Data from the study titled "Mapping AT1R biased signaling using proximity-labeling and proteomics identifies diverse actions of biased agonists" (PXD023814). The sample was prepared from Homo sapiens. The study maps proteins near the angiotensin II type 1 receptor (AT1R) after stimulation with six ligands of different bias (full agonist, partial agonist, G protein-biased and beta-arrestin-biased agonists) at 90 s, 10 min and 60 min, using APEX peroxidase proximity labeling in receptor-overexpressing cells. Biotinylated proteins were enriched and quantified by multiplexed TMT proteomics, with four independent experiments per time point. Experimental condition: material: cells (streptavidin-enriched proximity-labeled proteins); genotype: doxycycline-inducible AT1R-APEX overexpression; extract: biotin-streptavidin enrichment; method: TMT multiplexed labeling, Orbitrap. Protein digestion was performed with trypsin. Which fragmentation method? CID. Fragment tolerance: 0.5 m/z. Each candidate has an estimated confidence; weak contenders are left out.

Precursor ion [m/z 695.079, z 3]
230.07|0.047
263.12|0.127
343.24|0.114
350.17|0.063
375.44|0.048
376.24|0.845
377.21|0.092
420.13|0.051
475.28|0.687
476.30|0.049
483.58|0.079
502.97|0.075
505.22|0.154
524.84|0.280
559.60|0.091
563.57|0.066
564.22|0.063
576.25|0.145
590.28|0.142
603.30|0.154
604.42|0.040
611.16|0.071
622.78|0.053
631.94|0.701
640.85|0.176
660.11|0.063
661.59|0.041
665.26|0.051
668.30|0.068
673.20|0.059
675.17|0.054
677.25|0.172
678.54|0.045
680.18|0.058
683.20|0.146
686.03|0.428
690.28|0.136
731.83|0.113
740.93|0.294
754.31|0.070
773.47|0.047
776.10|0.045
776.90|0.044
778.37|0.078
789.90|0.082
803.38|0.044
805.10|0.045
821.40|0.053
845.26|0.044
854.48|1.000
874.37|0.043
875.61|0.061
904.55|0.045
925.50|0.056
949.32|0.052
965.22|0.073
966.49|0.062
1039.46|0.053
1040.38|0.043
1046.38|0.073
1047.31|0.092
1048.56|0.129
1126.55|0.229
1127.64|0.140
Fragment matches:
y1	376.24
y1 13C	377.21
y2	475.28
y2 13C	476.30
b8++	524.84
b9++	590.28
y3	603.30
y3 13C	604.42
y10++	631.94
b10++	640.85
y4	690.28
b12-H2O++	731.83
b12++	740.93
y13++	789.90
b5	821.40
b14++	854.48
y6	904.55
b8	1048.56
Candidate peptides:
1. [+229.1629]-YITTIAGVMTLSQVK[+229.1629] - very high, 99%
Molecular formula: C89[13C]8H165N19[15N]2O26S; Calculated monoisotopic mass: 2082.2164 Da; Intensity explained: 57%; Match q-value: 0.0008; Organism: Homo sapiens; Residues whose order the peaks leave open: Y1-I2, T3-I5, A6-V8